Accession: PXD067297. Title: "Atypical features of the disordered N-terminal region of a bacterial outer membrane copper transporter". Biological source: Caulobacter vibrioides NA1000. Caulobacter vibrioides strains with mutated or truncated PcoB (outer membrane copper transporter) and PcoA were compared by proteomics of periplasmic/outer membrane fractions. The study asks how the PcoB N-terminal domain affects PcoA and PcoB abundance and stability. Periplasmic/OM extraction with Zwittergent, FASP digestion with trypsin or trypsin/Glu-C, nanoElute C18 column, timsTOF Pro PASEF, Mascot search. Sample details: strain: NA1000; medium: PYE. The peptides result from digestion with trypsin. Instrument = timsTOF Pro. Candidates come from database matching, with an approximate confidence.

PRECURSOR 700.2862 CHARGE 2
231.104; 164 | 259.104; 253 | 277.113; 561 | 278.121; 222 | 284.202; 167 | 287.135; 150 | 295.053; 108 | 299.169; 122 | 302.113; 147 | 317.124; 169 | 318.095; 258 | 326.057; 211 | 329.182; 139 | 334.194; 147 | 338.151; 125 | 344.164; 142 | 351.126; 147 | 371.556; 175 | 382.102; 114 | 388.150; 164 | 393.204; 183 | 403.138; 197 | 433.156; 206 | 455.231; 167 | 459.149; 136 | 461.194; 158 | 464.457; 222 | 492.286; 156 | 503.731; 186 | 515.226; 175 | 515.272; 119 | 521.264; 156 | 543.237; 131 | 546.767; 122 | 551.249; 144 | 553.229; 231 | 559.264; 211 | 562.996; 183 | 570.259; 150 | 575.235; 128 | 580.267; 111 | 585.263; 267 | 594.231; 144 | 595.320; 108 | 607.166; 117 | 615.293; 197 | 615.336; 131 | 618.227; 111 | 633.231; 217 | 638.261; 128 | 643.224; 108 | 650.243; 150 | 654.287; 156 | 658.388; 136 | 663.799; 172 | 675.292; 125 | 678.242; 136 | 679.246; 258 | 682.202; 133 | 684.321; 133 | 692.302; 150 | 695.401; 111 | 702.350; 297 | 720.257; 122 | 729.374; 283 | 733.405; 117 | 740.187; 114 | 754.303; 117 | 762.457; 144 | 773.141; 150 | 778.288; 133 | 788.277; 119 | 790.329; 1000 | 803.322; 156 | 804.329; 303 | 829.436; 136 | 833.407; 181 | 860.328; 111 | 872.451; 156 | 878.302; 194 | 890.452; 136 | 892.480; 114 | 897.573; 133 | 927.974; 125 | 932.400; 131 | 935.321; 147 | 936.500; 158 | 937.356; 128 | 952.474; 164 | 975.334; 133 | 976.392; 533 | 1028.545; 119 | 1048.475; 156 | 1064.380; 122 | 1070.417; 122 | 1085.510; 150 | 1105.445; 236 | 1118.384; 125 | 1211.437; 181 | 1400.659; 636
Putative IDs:
  AVGASSSDDWEEF [90%]
Taxon: Caulobacter vibrioides; Observed mass: 1398.558 Da; Residues the ladder does not order: A1-A4, S5-D8, E12-F13
Fragment matches: 277.113 [y2-H2O]; 299.169 [b4]; 455.231 [b6-H2O]; 675.292 [b8]; 790.329 [b9]; 976.392 [b10]; 1105.445 [b11]; 1211.437 [y11-H2O]